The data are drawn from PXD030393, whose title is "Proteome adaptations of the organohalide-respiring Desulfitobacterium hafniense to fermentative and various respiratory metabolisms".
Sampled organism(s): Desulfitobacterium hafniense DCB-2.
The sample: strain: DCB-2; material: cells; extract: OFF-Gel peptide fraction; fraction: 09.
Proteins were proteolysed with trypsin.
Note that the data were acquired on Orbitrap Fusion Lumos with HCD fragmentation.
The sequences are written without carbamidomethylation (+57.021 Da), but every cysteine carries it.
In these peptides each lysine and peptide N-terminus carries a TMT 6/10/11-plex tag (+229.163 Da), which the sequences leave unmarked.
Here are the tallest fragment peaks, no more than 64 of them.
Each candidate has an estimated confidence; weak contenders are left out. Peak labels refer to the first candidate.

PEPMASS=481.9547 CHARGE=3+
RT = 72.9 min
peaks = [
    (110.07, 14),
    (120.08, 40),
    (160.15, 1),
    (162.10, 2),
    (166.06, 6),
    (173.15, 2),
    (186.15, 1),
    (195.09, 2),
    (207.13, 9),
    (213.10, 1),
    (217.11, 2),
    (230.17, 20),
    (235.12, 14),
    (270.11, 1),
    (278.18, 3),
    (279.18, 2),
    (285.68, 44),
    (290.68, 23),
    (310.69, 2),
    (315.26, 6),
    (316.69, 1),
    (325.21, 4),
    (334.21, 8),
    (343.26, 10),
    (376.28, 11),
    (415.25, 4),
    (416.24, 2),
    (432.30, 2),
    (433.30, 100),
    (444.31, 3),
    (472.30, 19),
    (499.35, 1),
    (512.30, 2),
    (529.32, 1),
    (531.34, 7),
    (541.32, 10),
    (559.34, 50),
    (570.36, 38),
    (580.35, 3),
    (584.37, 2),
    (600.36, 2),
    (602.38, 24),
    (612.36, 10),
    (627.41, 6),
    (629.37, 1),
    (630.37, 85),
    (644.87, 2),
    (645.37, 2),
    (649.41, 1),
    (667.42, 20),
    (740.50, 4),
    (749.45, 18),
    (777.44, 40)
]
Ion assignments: 376.28 [y1 +K], 433.30 [y2 +G], 570.36 [y3 +H], 285.68 [y3^2], 667.42 [y4 +P], 334.21 [y4^2], 343.26 [b1 +I], 472.30 [b2 +E], 559.34 [b3 +S], 630.37 [b4 +A], 777.44 [b5 +F], 649.41 [y4-18], 541.32 [b3-18], 612.36 [b4-18], 315.26 [a1], 444.31 [a2], 531.34 [a3], 602.38 [a4], 749.45 [a5], 195.09 [internal HG], 207.13 [internal PH-28], 235.12 [internal PH], 110.07 [immonium H], 120.08 [immonium F], 230.17 [cleaved tag]
Match: IESAFPHGK
Assignment confidence: secure
Alternative assignments: none
Modified residues: only the fixed ones | Mass error: +9.4 ppm | Matched intensity: 87% | From protein: Fumarate reductase/succinate dehydrogenase flavoprotein domain protein (Dhaf_2538, B8FUF1) | Position in protein: 341-349 | Species: Desulfitobacterium hafniense | Order not shown by the fragments: none